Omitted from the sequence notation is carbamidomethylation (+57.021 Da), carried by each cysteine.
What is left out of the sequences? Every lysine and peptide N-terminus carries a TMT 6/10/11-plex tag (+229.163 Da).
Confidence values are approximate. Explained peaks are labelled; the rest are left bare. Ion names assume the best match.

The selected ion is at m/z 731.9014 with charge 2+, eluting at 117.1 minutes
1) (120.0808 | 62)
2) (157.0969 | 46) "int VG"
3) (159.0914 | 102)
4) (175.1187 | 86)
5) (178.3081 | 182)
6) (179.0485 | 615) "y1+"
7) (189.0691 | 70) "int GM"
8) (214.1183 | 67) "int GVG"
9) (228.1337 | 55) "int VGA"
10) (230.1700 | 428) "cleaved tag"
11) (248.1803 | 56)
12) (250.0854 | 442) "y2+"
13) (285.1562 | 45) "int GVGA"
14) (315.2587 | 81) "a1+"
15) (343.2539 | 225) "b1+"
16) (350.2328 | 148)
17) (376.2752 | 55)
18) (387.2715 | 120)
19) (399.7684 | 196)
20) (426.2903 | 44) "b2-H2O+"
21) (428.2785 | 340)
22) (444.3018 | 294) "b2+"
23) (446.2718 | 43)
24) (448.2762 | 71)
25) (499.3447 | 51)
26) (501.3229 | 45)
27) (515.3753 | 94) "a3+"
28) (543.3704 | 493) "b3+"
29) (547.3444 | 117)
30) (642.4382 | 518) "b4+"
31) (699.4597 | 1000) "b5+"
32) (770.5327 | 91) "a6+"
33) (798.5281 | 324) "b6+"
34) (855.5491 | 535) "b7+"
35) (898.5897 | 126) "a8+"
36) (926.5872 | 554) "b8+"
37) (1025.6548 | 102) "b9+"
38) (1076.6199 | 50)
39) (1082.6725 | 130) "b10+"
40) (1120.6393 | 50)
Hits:
#1 ITVVGVGAVGMAC (confidence 99%)
PTMs: only the fixed ones | Elemental formula: C60[13C]4H112N15[15N]O18S2 | Theoretical neutral mass: 1461.7886 Da | Precursor mass error: -0.3 ppm | Share of listed intensity explained: 78% | Bonds covered: 12 of 12 | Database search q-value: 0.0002 | Organism: Mus musculus | Observed mass: 1461.788 Da

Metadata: In terms of species, the sample is from Mus musculus. Recorded for this sample: material: jejunal tissue. Proteins were digested with trypsin. MS/MS on Orbitrap Fusion Lumos, fragmentation by HCD.